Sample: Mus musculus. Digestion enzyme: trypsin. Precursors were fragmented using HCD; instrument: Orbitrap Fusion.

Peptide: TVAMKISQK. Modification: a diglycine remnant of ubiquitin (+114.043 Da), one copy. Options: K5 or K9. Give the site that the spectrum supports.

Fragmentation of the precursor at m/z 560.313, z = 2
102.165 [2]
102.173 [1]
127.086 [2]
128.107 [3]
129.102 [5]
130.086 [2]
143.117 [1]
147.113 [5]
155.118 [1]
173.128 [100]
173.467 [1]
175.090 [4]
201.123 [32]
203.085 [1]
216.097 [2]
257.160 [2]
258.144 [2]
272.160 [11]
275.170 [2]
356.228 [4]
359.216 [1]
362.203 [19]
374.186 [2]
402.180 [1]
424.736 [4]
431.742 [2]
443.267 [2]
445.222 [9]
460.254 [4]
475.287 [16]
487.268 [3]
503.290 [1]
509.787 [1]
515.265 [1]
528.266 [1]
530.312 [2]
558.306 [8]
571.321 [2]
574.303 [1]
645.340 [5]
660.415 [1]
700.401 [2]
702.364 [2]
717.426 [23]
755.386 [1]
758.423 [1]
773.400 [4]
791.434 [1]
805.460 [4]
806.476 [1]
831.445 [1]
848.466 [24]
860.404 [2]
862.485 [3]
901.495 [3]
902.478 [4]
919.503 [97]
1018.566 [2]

With the modification on K5 there is a fit to y1 at 147.113, y3 at 362.203 and y4 at 475.287; with it on K9 there is not. Assigned site K5: TVAMK[GG]ISQK.

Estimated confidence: confident, 99%
Assignments: y1-H2O (129.102), y1-NH3 (130.086), y1 (147.113), a2 (173.128), int(AM-CO) (175.090), b2 (201.123), int(AM) (203.085), int(SQ) (216.097), y2-H2O (257.160), y2-NH3 (258.144), b3 (272.160), y2 (275.170), int(K[GG]I) (356.228), y5^2+ (359.216), y3 (362.203), int(MK[GG]) (374.186), y6^2+ (424.736), int(AMK[GG]) (445.222), y7^2+ (460.254), y4 (475.287), int(MK[GG]I) (487.268), y8^2+ (509.787), int(AMK[GG]I) (558.306), int(K[GG]ISQ) (571.321), int(MK[GG]IS) (574.303), b5 (645.340), y5-NH3 (700.401), y5 (717.426), b6 (758.423), y6-NH3 (831.445), y6 (848.466), y7-H2O (901.495), y7-NH3 (902.478), y7 (919.503), y8 (1018.566)